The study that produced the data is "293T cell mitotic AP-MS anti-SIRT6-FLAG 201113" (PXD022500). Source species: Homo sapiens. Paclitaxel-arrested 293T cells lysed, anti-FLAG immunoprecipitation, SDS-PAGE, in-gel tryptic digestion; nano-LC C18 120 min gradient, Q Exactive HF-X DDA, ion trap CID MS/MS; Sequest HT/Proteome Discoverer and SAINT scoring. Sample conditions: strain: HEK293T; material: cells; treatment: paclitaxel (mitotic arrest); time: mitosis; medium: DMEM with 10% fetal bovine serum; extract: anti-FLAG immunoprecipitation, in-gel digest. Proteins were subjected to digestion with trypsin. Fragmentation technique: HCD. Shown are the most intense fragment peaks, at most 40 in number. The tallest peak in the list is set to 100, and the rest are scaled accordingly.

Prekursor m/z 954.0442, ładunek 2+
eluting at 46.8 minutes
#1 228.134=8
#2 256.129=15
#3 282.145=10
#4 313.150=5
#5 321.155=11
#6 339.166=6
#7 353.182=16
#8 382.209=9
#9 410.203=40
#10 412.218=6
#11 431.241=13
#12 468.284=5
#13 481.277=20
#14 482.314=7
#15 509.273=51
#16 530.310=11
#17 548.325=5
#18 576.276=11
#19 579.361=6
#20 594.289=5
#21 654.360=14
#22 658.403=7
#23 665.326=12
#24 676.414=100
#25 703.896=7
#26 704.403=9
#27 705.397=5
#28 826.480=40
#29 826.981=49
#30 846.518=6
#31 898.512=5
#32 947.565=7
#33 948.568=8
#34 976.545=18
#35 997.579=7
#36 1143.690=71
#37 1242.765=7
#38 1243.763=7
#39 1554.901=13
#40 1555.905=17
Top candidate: [Formyl]-NLPPSGAVPVTGIPPHVVK (90%)
Mods: formylation on the N-terminus | Chemical formula: C88H143N23O24 | Mass error: +3.3 ppm | Share of listed intensity explained: 82% | Cleavages seen: 10 of 18 | From protein: Ras GTPase-activating protein-binding protein 1 (G3BP1, Q13283) | Protein positions: 258-276 | Organism: Homo sapiens | Order not shown by the fragments: N1-L2, P4-G6, P9-V10, G12-I13, H16-K19
What each peak is:
- 228.134: a2
- 256.129: b2
- 282.145: internal PPS
- 313.150: internal PSGA
- 339.166: internal PPSG
- 353.182: b3
- 410.203: internal PPSGA
- 412.218: internal PSGAV
- 431.241: internal PPHV
- 468.284: internal PVTGI
- 482.314: y4
- 509.273: internal PPSGAV
- 530.310: internal PPHVV
- 576.276: b6-H2O
- 579.361: y5
- 594.289: b6
- 665.326: b7
- 676.414: y6
- 826.480: y17++
- 826.981: y17++ isotope
- 846.518: y8
- 947.565: y9
- 948.568: y9 isotope
- 1143.690: y11
- 1242.765: y12
- 1243.763: y12 isotope
- 1554.901: y16
- 1555.905: y16 isotope